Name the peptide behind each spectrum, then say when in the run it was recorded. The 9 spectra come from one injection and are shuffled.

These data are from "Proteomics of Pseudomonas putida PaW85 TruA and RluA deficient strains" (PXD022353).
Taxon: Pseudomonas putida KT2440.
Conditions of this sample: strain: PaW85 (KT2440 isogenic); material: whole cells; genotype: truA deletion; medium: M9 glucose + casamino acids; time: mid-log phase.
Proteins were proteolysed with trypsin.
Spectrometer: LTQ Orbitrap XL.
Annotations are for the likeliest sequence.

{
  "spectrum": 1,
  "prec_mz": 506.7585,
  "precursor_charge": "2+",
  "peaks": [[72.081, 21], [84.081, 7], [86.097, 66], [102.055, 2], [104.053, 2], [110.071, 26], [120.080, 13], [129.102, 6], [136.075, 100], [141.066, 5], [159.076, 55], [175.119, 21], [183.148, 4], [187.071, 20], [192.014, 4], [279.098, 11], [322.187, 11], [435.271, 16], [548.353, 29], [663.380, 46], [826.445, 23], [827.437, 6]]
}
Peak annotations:
  175.12 y1
  322.19 y2
  435.27 y3
  548.35 y4
  663.38 y5
  826.45 y6
  187.07 b2
  159.08 a2
  279.10 internal YD
  86.10 immonium L/I
  120.08 immonium F
  136.08 immonium Y
Ranking:
- DAYDLLFR (confident, 99%)
Eluted at 184.7 min

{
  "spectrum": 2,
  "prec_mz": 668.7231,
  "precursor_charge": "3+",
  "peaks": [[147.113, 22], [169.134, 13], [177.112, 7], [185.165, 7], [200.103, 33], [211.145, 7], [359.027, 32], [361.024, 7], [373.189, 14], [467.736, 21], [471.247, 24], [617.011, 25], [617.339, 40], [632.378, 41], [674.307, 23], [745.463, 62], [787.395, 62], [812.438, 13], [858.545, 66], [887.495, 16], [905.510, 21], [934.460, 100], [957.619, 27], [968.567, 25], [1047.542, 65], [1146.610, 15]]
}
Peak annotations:
  147.11 y1
  632.38 y5
  745.46 y6
  858.55 y7
  957.62 y8
  674.31 b6
  787.40 b7
  934.46 b8
  467.74 b8²⁺
  1047.54 b9
  1146.61 b10
  373.19 internal IMQ
Ranking:
- TRETADLFLVLIMQLLK (confident, 99%)
Eluted at 259.1 min

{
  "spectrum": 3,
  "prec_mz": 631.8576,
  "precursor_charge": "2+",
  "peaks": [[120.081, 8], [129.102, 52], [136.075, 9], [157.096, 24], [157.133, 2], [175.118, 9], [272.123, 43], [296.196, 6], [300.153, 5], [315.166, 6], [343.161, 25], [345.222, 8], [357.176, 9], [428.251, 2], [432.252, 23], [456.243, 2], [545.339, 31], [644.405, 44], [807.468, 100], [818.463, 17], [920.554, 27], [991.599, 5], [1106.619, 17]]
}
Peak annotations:
  175.12 y1
  345.22 y3
  432.25 y4
  545.34 y5
  644.41 y6
  807.47 y7
  920.55 y8
  991.60 y9
  1106.62 y10
  157.10 b2
  272.12 b3
  343.16 b4
  456.24 b5
  129.10 a2
  315.17 a4
  428.25 a5
  300.15 internal DAL
  136.08 immonium Y
Ranking:
- GVDALYVLSGLR (probable, 85%)
- GVDALYVLSGIR (unlikely, 10%)
Eluted at 207.9 min

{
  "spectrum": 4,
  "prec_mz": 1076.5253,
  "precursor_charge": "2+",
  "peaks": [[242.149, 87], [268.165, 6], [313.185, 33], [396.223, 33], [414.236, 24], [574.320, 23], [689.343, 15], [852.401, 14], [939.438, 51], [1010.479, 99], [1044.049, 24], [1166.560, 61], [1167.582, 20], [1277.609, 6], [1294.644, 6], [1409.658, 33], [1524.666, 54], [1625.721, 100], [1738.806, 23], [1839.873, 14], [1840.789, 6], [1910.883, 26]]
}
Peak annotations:
  574.32 y5
  689.34 y6
  852.40 y7
  939.44 y8
  1010.48 y9
  1166.56 y11
  1294.64 y12
  1409.66 y13
  1524.67 y14
  1625.72 y15
  1738.81 y16
  1839.87 y17
  1910.88 y18
  242.15 b2
  313.19 b3
  414.24 b4
  1277.61 y12-NH3
  396.22 b4-H2O
Ranking:
- IQATLTDDQGVASYDADQLK (confident, 99%)
Eluted at 132.6 min

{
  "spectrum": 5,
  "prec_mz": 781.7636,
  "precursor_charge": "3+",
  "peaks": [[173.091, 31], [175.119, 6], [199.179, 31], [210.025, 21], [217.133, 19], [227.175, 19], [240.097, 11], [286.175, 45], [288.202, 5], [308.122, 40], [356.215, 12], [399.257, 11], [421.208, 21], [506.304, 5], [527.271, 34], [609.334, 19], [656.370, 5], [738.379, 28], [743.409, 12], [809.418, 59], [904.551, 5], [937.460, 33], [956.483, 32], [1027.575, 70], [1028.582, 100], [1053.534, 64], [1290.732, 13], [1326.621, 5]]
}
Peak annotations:
  175.12 y1
  609.33 y5
  738.38 y6
  809.42 y7
  956.48 y8
  1053.53 y9
  527.27 y9²⁺
  1326.62 y12
  173.09 b2
  286.18 b3
  399.26 b4
  904.55 b9
  1290.73 b13
  199.18 internal LI-CO
  227.18 internal LI
Ranking:
- TALILVGHVLGDTPFAESALYR (confident, 99%)
Eluted at 226.0 min

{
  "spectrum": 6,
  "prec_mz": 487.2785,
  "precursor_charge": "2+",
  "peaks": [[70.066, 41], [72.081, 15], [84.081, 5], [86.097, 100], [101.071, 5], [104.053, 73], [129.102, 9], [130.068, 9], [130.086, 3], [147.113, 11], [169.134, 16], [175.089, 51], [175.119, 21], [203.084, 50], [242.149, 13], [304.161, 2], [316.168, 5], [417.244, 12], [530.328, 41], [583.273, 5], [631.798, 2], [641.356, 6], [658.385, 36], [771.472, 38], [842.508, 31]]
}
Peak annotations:
  175.12 y1
  304.16 y2
  417.24 y3
  530.33 y4
  658.39 y5
  771.47 y6
  842.51 y7
  203.08 b2
  316.17 b3
  641.36 y5-NH3
  175.09 a2
  242.15 internal LQ
  86.10 immonium L/I
  101.07 immonium Q
  104.05 immonium M
Ranking:
- MALQLLER (confident, 99%)
Eluted at 147.1 min

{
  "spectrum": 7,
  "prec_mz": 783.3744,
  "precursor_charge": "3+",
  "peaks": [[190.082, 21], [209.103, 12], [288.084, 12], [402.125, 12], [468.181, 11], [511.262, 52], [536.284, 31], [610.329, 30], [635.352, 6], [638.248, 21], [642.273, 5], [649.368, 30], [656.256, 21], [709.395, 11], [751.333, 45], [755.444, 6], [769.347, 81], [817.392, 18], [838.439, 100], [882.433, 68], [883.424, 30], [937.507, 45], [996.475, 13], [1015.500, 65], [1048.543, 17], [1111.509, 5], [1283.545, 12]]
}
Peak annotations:
  190.08 y3
  511.26 y6
  610.33 y7
  709.40 y8
  838.44 y9
  937.51 y10
  468.18 b4
  656.26 b6
  769.35 b7
  882.43 b8
  996.48 b9
  1111.51 b10
  1283.55 b12
  642.27 b12²⁺
  1048.54 y11-NH3
  638.25 b6-H2O
  751.33 b7-H2O
  209.10 internal HA
  288.08 internal DGD
  402.13 internal NDGD
Ranking:
- SQHDSTLLNDGDQVEVVHAIGGG (confident, 99%)
Eluted at 147.6 min

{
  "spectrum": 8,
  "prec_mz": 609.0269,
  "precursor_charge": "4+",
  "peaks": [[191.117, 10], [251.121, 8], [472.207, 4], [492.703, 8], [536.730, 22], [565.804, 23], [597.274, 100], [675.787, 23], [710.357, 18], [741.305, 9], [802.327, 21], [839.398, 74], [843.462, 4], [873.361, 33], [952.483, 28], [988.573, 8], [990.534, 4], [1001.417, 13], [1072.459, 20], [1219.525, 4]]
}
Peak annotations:
  472.21 y3
  802.33 y6
  873.36 y7
  1001.42 y8
  1072.46 y9
  536.73 y9²⁺
  1219.53 y10
  675.79 y11²⁺
  741.31 y12²⁺
  597.27 b5
  710.36 b6
  839.40 b7
  952.48 b8
  492.70 y8-NH3²⁺
Ranking:
- RNPNDIELMMFAQANSEHC(cam)R (confident, 99%)
Eluted at 157.2 min

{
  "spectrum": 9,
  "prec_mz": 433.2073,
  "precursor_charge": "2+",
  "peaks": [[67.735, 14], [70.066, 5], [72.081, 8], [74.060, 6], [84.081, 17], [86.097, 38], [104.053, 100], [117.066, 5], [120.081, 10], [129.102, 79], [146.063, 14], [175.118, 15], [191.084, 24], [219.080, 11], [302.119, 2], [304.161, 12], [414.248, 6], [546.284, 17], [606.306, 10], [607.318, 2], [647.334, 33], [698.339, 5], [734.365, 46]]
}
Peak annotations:
  175.12 y1
  304.16 y2
  546.28 y4
  647.33 y5
  734.37 y6
  219.08 b2
  302.12 b3-H2O
  191.08 a2
  74.06 immonium T
  86.10 immonium L/I
  104.05 immonium M
Ranking:
- MSTIEER (probable, 90%)
- MSTLEER (unlikely, 5%)
Eluted at 42.4 min